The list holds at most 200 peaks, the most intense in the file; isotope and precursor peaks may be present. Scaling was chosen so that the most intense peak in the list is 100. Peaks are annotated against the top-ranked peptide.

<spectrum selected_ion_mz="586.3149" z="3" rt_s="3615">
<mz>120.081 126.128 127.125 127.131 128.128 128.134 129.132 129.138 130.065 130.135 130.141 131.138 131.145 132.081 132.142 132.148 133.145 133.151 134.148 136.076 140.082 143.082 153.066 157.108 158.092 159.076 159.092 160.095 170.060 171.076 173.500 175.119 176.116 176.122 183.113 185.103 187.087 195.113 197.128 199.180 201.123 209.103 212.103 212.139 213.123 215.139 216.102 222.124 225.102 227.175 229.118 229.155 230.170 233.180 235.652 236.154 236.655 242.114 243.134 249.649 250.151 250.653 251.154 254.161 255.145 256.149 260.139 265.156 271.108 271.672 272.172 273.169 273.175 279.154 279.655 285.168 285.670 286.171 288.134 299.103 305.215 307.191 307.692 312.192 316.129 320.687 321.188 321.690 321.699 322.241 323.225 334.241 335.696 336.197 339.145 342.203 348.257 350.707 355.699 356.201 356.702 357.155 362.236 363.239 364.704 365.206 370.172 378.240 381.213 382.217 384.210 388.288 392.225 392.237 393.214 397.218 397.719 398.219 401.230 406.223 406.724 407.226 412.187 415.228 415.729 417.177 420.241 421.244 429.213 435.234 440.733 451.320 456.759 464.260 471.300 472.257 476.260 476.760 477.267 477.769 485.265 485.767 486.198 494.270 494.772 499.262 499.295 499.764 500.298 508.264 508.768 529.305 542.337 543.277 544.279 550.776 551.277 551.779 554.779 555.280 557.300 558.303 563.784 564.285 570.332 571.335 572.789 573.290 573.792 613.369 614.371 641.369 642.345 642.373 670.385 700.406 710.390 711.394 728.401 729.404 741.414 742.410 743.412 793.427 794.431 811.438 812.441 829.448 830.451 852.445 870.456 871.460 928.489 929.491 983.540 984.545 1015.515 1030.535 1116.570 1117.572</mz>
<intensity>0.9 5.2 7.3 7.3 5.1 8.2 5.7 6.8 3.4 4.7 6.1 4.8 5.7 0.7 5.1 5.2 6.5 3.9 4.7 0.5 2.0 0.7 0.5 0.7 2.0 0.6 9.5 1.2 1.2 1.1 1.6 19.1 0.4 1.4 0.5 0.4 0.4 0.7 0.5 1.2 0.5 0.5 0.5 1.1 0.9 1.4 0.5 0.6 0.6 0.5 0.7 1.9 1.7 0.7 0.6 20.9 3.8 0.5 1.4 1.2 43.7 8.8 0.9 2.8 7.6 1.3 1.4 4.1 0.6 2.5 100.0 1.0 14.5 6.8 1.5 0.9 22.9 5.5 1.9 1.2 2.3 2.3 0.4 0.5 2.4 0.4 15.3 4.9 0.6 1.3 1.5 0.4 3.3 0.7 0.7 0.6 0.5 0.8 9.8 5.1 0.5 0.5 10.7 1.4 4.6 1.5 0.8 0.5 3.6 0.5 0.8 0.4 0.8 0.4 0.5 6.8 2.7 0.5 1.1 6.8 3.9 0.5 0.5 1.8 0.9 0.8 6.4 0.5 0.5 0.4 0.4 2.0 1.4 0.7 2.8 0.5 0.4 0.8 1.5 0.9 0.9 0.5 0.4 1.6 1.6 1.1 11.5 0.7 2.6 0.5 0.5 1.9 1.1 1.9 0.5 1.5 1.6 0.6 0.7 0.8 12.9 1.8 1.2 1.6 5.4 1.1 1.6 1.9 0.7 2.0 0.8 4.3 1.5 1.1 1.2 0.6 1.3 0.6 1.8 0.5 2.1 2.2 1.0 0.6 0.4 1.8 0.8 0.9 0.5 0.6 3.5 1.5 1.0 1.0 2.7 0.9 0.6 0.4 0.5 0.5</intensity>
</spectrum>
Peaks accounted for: 126.128 reporter ion, 127.125 reporter ion, 127.131 reporter ion, 128.128 reporter ion, 128.134 reporter ion, 129.132 reporter ion, 129.138 reporter ion, 130.135 reporter ion, 130.141 reporter ion, 131.138 reporter ion, 131.145 reporter ion, 132.142 reporter ion, 132.148 reporter ion, 133.145 reporter ion, 133.151 reporter ion, 134.148 reporter ion, 143.082 int. AA, 157.108 y1-H2O+, 158.092 y1-NH3+, 159.076 int. AS, 159.092 Imm-W, 160.095 Imm-W M+1, 175.119 y1+, 176.122 y1+ M+1, 199.180 int. LL-CO, 201.123 int. LD-CO, 209.103 int. HA, 215.139 int. EL-CO, 227.175 int. LL, 229.118 int. LD, 243.134 int. EL, 250.151 b2++, 250.653 b2++ M+1, 251.154 b2++ M+2, 254.161 y2-H2O+, 255.145 y2-NH3+, 256.149 y2-NH3+ M+1, 260.139 int. TW-CO, 272.172 y2+, 273.175 y2+ M+1, 285.670 b3++, 286.171 b3++ M+1, 288.134 int. TW, 305.215 whole tag, 307.191 y5++, 307.692 y5++ M+1, 316.129 int. WE, 321.188 b4++, 321.690 b4++ M+1, 334.241 a1+, 342.203 int. LLD, 355.699 b5-H2O++, 356.201 b5-H2O++ M+1, 356.702 b5-H2O++ M+2, 362.236 b1+, 363.239 b1+ M+1, 364.704 b5++, 365.206 b5++ M+1, 370.172 y3-NH3+, 406.223 b6-H2O++, 406.724 b6-H2O++ M+1, 407.226 b6-H2O++ M+2, 415.228 b6++, 415.729 b6++ M+1, 417.177 int. TWE, 429.213 int. WEL, 471.300 a2+, 499.262 b7-H2O++, 499.295 b2+, 499.764 b7-H2O++ M+1, 500.298 b2+ M+1, 508.264 b7++, 508.768 b7++ M+1, 542.337 a3+, 563.784 b8-H2O++, 564.285 b8-H2O++ M+1, 570.332 b3+, 571.335 b3+ M+1, 572.789 b8++, 573.290 b8++ M+1, 573.792 b8++ M+2, 613.369 y5+, 614.371 y5+ M+1, 641.369 b4+, 642.373 b4+ M+1, 700.406 a5+, 710.390 b5-H2O+, 711.394 b5-H2O+ M+1, 728.401 b5+, 729.404 b5+ M+1, 742.410 y6+, 743.412 y6+ M+1, 811.438 b6-H2O+, 812.441 b6-H2O+ M+1, 829.448 b6+, 830.451 b6+ M+1, 928.489 y7+, 929.491 y7+ M+1, 1116.570 y9+, 1117.572 y9+ M+1
Candidate sequences:
- [TMTpro]-GHAASTWELLDPR (confidence 0.99)
Formula: C72[13C]7H122N20[15N]2O23
Calculated mass: 1755.9229 Da
Backbone bonds with an ion: 10 of 12

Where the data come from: Sample organism: Rattus norvegicus. Conditions of this sample: material: whole brain. The digestion used trypsin. Spectra from Orbitrap Fusion, fragmentation method HCD.